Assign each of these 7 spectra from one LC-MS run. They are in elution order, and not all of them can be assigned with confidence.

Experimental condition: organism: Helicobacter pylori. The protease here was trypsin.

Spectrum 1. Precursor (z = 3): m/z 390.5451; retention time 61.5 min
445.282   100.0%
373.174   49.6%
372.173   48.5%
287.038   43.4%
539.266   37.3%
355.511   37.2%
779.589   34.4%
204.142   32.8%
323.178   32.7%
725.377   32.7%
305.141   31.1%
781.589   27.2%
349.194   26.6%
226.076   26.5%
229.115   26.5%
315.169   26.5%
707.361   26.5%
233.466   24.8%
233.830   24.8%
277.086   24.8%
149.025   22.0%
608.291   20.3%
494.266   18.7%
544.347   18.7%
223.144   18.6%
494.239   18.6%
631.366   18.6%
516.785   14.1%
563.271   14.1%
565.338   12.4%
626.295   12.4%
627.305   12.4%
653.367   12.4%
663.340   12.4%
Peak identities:
445.282	y4
223.144	y4++
544.347	y5
631.366	y6
323.178	b2
539.266	b4
626.295	b5
725.377	b6
315.169	y3-NH3
608.291	b5-H2O
305.141	b5-NH3++
707.361	b6-H2O
Interpretation: (+57.02)-HKTDSVIQGK
Certainty: 45%
Other contenders: H(+57.02)KTDSVIQGK (confidence 10%); HK(+57.02)TDSVIQGK (confidence 5%)
The peaks do not settle the modification site.

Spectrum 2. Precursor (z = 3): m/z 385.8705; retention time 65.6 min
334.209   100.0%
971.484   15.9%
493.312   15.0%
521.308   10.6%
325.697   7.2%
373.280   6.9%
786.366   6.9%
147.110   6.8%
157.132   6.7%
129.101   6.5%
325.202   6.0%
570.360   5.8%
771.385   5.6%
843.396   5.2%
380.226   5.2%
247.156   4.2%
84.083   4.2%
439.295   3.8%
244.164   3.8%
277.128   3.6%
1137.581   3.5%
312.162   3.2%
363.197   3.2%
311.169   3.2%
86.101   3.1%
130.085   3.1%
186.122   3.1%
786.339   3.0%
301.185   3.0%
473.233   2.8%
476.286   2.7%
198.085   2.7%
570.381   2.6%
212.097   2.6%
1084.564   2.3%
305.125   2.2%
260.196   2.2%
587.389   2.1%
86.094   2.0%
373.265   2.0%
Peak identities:
147.110	y1
244.164	y2
473.233	y4
843.396	y7
971.484	y8
1084.564	y9
129.101	y1-H2O
130.085	y1-NH3
493.312	b5-H2O
247.156	b5-H2O++
157.132	a2
86.094	immonium L/I
Interpretation: AIKPTD(+57.02)DNPK
Certainty: 35%
Other contenders: AIK(+57.02)PTDDNPK (confidence 20%); (+57.02)-AIKPTDDNPK (confidence 15%)
The peaks do not settle the modification site.

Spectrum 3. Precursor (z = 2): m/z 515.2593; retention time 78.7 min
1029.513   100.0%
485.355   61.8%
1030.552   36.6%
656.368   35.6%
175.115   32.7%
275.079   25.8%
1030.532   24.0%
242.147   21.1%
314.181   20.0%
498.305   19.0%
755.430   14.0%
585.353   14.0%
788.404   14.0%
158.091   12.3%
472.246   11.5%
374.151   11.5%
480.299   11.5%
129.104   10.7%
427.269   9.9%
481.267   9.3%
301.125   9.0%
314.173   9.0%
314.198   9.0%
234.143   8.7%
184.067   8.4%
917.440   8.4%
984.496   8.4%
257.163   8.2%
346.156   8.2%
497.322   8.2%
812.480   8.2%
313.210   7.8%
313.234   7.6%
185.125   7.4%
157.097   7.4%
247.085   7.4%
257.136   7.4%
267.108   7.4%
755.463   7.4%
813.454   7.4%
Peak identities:
234.143	y2
472.246	y4
656.368	y6
755.430	y7
275.079	b2
374.151	b3
247.085	a2
346.156	a3
1029.513	precursor
Interpretation: (+57.02)-C(+57.02)GVAITHSK
Certainty: 50%

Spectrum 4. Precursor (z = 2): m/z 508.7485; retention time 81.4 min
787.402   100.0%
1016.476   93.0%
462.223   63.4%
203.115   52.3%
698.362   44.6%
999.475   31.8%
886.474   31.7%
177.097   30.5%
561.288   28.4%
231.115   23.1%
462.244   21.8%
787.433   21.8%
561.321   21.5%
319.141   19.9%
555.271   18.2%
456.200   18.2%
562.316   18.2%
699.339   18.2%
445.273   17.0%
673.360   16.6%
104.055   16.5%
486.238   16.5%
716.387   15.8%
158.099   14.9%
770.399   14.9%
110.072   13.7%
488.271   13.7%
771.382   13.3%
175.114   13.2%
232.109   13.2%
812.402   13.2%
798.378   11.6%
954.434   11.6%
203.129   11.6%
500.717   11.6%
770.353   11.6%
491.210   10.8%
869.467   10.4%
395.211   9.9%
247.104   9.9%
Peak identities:
462.223	y4
561.288	y5
698.362	y6
812.402	y7
319.141	b2
456.200	b3
555.271	b4
110.072	immonium H
Interpretation: (+57.02)-FNHVSAER
Certainty: 85%
Backbone bonds with an ion: 4 of 7; Protein match: Glucokinase (glk, O25731); Organism: Helicobacter pylori; Order not fixed by the main ion series: S5-R8

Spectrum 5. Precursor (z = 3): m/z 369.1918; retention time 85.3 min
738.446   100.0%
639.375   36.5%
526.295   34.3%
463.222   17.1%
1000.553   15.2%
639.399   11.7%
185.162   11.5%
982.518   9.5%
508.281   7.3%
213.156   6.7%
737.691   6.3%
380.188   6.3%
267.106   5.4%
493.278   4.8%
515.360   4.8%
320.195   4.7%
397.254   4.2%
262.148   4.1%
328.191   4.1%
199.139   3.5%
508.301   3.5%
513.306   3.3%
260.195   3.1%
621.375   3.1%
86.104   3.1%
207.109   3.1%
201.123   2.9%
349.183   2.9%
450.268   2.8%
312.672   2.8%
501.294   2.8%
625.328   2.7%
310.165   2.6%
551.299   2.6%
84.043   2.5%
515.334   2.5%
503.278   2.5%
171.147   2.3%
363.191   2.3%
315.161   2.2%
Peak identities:
262.148	y2
349.183	y3
463.222	y4
513.306	b5
625.328	b6-NH3
171.147	a2
363.191	precursor-NH3+++
84.043	immonium E-H2O
Interpretation: VVINSENSSR at M+1
Certainty: 75%

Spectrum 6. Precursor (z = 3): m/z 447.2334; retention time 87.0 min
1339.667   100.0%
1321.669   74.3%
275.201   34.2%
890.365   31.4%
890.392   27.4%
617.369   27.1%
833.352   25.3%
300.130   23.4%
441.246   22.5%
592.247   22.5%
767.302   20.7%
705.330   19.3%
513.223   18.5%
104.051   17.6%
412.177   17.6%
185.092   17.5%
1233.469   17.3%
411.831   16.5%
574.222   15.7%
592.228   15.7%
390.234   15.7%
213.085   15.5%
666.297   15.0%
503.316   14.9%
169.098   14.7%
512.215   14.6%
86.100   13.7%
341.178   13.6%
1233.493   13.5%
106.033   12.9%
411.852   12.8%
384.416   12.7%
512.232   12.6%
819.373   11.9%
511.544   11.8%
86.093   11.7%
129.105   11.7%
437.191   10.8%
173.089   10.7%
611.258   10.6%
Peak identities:
390.234	y3
503.316	y4
617.369	y5
592.247	b5-H2O
705.330	b6-H2O
819.373	b7-H2O
Interpretation: (+57.02)-EQHASLNLDKK
Certainty: 30%
Other contenders: EQH(+57.02)ASLNLDKK (confidence 10%)
The peaks do not settle the modification site.

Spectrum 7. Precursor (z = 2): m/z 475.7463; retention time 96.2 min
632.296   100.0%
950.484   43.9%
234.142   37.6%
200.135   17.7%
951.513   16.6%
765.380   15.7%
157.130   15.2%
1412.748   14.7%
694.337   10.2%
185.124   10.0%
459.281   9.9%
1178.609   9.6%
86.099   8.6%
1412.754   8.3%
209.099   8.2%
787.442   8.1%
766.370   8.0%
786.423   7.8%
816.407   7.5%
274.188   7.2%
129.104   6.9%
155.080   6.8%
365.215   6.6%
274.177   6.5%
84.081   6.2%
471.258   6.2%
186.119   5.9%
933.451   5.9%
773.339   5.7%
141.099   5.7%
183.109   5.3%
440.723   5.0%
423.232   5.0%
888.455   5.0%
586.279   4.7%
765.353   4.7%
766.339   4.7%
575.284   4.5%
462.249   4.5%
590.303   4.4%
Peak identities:
365.215	y3
694.337	y6
765.380	y7
186.119	b1
471.258	b4
586.279	b5
950.484	precursor
84.081	immonium K-NH3
Interpretation: (+57.02)-KAVDDAFK
Certainty: 20%
Other contenders: K(+57.02)AVDDAFK (confidence 10%)
The peaks do not settle the modification site.